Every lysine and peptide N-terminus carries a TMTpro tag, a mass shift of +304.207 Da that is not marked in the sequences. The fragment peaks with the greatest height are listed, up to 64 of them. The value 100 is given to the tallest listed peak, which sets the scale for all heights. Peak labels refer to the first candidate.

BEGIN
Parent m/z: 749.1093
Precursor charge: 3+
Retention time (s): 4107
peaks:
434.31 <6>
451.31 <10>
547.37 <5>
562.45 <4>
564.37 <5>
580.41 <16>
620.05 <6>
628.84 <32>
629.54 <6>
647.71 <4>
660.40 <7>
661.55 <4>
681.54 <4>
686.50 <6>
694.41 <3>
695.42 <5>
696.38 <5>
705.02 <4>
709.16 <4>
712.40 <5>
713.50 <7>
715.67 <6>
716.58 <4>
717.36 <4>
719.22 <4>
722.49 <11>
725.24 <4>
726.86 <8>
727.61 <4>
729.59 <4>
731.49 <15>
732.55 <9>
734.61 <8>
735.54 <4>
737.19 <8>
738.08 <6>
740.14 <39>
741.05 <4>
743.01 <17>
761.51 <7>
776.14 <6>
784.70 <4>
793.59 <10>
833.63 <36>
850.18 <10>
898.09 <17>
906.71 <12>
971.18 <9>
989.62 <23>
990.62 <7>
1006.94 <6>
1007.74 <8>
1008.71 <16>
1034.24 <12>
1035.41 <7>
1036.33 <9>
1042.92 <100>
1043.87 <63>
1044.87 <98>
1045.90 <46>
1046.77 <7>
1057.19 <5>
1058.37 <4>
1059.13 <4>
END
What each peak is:
451.31: y1
547.37: b2
580.41: y2
628.84: y5^2+
660.40: b3
686.50: y6^2+
695.42: y3
743.01: y7^2+
761.51: b4
776.14: b8^2+
793.59: y8^2+
833.63: b9^2+
850.18: y9^2+
906.71: y10^2+
989.62: b6
990.62: b6 13C
Likeliest peptide: ELLTLDEKDEK - 0.99
Mods: only the fixed ones | Chemical formula: C81[13C]21H172N16[15N]6O32 | Bonds covered: 9 of 10 | Protein's organism: Drosophila melanogaster | Observed mass: 2244.306 Da

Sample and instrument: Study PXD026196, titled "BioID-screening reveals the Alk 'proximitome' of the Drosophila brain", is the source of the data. Sample origin: Drosophila melanogaster. Streptavidin pull-down of biotinylated proteins from larval brains, on-bead LysC/trypsin digestion, TMTpro labelling, high-pH reversed-phase fractionation; nanoLC C18 on Orbitrap Fusion Lumos, data-dependent SPS-MS3 reporter quantitation. Sample details: material: larval brain; extract: streptavidin pull-down of biotinylated proteins. Digestion of the proteins employed trypsin. Fragment spectra were generated by CID and measured on Orbitrap Fusion Lumos. Fragment masses are of low resolution, good to about 0.5 m/z.